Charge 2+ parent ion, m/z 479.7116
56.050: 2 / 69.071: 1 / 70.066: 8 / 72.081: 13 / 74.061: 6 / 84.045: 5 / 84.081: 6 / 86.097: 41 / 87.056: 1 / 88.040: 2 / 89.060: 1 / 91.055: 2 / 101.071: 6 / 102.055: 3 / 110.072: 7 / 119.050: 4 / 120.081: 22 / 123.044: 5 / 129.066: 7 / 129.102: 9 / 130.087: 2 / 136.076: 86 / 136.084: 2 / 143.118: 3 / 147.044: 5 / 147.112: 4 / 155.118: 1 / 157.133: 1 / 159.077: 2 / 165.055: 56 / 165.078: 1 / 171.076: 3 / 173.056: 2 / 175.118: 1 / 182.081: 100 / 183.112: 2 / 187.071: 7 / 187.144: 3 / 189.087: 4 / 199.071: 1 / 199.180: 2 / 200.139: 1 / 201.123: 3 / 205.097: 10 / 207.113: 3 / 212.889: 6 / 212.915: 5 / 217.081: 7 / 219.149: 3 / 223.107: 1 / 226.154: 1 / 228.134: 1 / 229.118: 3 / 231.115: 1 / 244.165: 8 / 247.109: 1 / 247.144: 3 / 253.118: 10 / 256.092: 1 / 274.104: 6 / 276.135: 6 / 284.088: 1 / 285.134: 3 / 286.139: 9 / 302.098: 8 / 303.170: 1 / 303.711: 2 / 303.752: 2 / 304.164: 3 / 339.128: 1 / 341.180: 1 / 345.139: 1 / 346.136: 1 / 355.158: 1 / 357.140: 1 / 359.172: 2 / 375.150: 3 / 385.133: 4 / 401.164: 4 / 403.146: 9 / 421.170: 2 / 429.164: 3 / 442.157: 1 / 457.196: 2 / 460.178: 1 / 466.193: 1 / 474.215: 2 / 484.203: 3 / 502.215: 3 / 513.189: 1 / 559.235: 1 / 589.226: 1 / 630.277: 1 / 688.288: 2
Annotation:
immonium V 72.081
a1 74.061
immonium E-H2O 84.045
immonium D 88.040
int GA-CO 101.071
immonium E 102.055
immonium F 120.081
int GA 129.066
immonium Y 136.076
int GE-CO 159.077
int DG 173.056
y1 182.081
int GE 187.071
a2 189.087
b2-H2O 199.071
int EV-CO 201.123
int FG 205.097
b2 217.081
int VF-CO 219.149
int EV 229.118
int VF 247.144
y2 253.118
b3-H2O 256.092
b3 274.104
int FGA 276.135
int DGE-H2O 284.088
int GEV 286.139
int DGE 302.098
int VFG 304.164
a4 375.150
b4-H2O 385.133
int DGEV 401.164
b4 403.146
b5-H2O 484.203
b5 502.215
b7-H2O 688.288
Sequence: TDGEVFGAY
Probability correct: 0.99
Competing matches: none
Modified residues: none | Precursor mass error: +0.7 ppm | Matched intensity: 61% | Bonds covered: 6 of 8 | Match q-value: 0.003 | Termini: one end was not made by the enzyme

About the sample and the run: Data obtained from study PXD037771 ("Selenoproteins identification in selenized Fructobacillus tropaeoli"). Sampled organism(s): Fructobacillus tropaeoli. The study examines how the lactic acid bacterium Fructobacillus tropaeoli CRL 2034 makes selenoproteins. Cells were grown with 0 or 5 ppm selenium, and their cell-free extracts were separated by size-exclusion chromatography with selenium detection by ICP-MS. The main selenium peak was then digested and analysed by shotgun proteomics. Sample details: strain: CRL 2034; material: cell-free extract; medium: MRSf; time: 24 h growth; extract: size-exclusion chromatography selenium peak fraction, trypsin digest. Digestion of the proteins employed trypsin. Fragmentation: HCD; instrument: Q Exactive HF.